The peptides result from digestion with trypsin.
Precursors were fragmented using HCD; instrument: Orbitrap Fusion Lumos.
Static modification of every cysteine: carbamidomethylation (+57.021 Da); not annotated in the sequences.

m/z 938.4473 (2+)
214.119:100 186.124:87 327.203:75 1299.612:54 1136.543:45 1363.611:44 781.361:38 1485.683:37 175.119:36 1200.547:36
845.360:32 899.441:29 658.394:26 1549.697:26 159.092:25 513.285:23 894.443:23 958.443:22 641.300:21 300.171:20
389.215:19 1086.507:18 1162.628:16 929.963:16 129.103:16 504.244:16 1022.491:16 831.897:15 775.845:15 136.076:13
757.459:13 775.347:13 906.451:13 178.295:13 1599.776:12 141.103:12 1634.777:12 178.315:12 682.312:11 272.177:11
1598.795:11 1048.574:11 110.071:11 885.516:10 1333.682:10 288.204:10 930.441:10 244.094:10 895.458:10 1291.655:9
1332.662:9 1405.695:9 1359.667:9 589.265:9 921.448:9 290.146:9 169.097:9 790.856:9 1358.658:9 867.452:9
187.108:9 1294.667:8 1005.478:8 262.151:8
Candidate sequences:
  NVLWYNQLGM(ox)HDVDR (99%)
PTMs: oxidation on M10
Monoisotopic mass: 1874.8734 Da
Error: +3.6 ppm
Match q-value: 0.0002
Order not shown by the fragments: N1-V2, G9-M10
Labelled peaks:
m/z 214.119: b2
m/z 186.124: a2
m/z 327.203: b3
m/z 1299.612: y11-CH4SO
m/z 1136.543: y10-CH4SO
m/z 1363.611: y11
m/z 781.361: y7-CH4SO
m/z 1485.683: y12-CH4SO
m/z 175.119: y1
m/z 1200.547: y10
m/z 845.360: y7
m/z 1549.697: y12
m/z 159.092: imm. W
m/z 513.285: b4
m/z 894.443: y8-CH4SO
m/z 958.443: y8
m/z 641.300: y5
m/z 300.171: internal LW
m/z 389.215: y3
m/z 1086.507: y9
m/z 504.244: y4
m/z 831.897: y13^2+
m/z 775.845: y12^2+ isotope
m/z 136.076: imm. Y
m/z 775.347: y12^2+
m/z 906.451: prec-CH4SO^2+
m/z 682.312: y11^2+
m/z 272.177: internal LW-CO
m/z 110.071: imm. H
m/z 290.146: y2